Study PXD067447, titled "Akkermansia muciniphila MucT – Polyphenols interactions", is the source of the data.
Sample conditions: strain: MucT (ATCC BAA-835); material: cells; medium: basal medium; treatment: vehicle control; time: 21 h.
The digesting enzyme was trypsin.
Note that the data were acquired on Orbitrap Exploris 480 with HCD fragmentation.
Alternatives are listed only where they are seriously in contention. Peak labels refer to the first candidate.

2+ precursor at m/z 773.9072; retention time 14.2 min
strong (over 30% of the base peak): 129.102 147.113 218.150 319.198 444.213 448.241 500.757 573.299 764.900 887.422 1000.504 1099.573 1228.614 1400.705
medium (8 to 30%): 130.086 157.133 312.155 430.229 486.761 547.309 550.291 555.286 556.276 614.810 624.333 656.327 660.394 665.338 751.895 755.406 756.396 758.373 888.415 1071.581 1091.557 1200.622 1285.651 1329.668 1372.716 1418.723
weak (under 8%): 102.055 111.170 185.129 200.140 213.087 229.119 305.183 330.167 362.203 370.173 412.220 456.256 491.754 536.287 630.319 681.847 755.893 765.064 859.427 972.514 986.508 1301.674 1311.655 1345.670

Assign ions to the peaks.
147.113 → y1
218.150 → y2
319.198 → y3
448.241 → y4
547.309 → y5
660.394 → y6
1091.557 → y10
624.333 → y11²⁺
681.847 → y12²⁺
185.129 → b2
456.256 → b4
630.319 → b6
758.373 → b7
887.422 → b8
444.213 → b8²⁺
1000.504 → b9
500.757 → b9²⁺
1099.573 → b10
550.291 → b10²⁺
1228.614 → b11
614.810 → b11²⁺
1329.668 → b12
665.338 → b12²⁺
1400.705 → b13
129.102 → y1-H2O
130.086 → y1-NH3
200.140 → y2-H2O
430.229 → y4-H2O
986.508 → y9-H2O
1345.670 → y12-NH3
491.754 → b9-H2O²⁺
1311.655 → b12-H2O
656.327 → b12-H2O²⁺
157.133 → a2
859.427 → a8
972.514 → a9
1071.581 → a10
1200.622 → a11
1301.674 → a12
764.900 → parent-H2O²⁺
229.119 → internal-ID
312.155 → internal-VET-H2O
330.167 → internal-VET
102.055 → imm E

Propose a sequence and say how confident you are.
1) AIDRSSQEIVETAK - 99%

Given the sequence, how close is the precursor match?
The error is 0.0 ppm, given a calculated m/z of 773.9072.